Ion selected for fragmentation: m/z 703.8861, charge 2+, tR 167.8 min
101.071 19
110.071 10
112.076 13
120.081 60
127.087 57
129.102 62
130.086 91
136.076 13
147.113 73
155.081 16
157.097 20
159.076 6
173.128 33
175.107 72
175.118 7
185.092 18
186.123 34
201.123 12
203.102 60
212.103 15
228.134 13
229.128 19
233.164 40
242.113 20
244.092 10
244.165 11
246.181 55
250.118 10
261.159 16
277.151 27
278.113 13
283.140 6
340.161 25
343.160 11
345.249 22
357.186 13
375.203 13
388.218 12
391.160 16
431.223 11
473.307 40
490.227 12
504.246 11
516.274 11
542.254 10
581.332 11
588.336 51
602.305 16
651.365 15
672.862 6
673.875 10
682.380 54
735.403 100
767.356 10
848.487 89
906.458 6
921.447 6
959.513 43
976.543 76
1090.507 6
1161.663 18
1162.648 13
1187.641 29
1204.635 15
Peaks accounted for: imm(Q) = 101.071, imm(F) = 120.081, y1-H2O = 129.102, y1-NH3 = 130.086, y1 = 147.113, internal TG = 159.076, internal GK = 186.123, internal QV = 228.134, internal LF-CO = 233.164, internal DQ = 244.092, y2 = 246.181, internal LF = 261.159, internal DQV = 343.160, y3 = 345.249, internal FDQ = 391.160, b4 = 431.223, y4 = 473.307, internal FDQV = 490.227, internal QLFD = 504.246, b5-NH3 = 542.254, y10^2+ = 581.332, y5 = 588.336, y6 = 735.403, y7 = 848.487, y8-NH3 = 959.513, y8 = 976.543, y10 = 1161.663
Top candidate: [Carbamyl]-TTGKQLFDQVVK
Assignment confidence: fairly high
Alternatives: TTGK[Carbamyl]QLFDQVVK (very low)
Molecular formula: C62H103N17O20
Theoretical neutral mass: 1405.7565 Da
Error: +0.8 ppm
Intensity explained: 58%
Backbone bonds with an ion: 9 of 11

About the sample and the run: Sample: Homo sapiens. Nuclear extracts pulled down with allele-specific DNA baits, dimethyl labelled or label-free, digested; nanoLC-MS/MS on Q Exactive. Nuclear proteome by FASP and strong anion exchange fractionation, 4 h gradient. Sample details: strain: LoVo. Ion dissociation was performed by HCD.